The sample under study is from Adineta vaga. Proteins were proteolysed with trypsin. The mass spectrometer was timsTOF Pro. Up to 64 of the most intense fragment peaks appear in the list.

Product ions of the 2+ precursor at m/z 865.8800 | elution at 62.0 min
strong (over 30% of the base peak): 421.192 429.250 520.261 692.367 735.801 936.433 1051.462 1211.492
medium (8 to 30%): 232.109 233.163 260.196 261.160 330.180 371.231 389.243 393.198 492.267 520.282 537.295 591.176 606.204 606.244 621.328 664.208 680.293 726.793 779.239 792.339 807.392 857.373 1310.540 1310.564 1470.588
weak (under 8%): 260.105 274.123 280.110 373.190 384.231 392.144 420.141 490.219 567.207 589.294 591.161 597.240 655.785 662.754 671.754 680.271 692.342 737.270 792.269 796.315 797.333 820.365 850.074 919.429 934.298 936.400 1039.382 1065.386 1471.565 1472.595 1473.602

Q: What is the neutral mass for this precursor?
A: 1729.745 Da, i.e. (m/z − 1.00728) × 2.

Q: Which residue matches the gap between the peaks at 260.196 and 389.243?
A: Observed difference: 129.047. Matching residue: glutamate (E). Residue mass: 129.043.

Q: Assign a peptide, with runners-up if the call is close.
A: FLC[+57.0215]VC[+57.0215]DEDATMELK (prob. 99%)

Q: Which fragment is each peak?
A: 421.192 -> b3 | 735.801 -> y12(2+) | 1211.492 -> b10 | 1051.462 -> y9 | 520.261 -> b4 | 936.433 -> y8 | 692.367 -> y6 | 1310.564 -> y11 | 726.793 -> y12-H2O(2+) | 807.392 -> y7 | 389.243 -> y3 | 680.293 -> b5 | 621.328 -> y5 | 792.339 -> y13(2+) | 232.109 -> C[+57.0215]V-CO internal | 233.163 -> a2 | 606.244 -> y10(2+) | 1470.588 -> y12 | 492.267 -> a4 | 261.160 -> b2 | 857.373 -> prec-NH3(2+) | 520.282 -> y4 | 260.196 -> y2 | 371.231 -> y3-H2O | 393.198 -> a3 | 260.105 -> C[+57.0215]V internal | 420.141 -> C[+57.0215]VC[+57.0215] internal | 655.785 -> y11(2+) | 373.190 -> LC[+57.0215]V internal | 597.240 -> y10-H2O(2+) | 1039.382 -> b8 | 1471.565 -> b12 | 274.123 -> LC[+57.0215] internal

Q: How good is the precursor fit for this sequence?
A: Since the calculated m/z is 865.8753, the error works out to +5.4 ppm.

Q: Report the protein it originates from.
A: Glucosamine-6-phosphate isomerase (EDS130_LOCUS23731, A0A814U9C8, Adineta ricciae), residues 235 to 248 (other genes whose proteins hold it: 4).

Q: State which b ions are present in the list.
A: b2, b3, b4, b5, b8, b10 and b12.

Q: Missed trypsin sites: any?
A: The peptide contains none.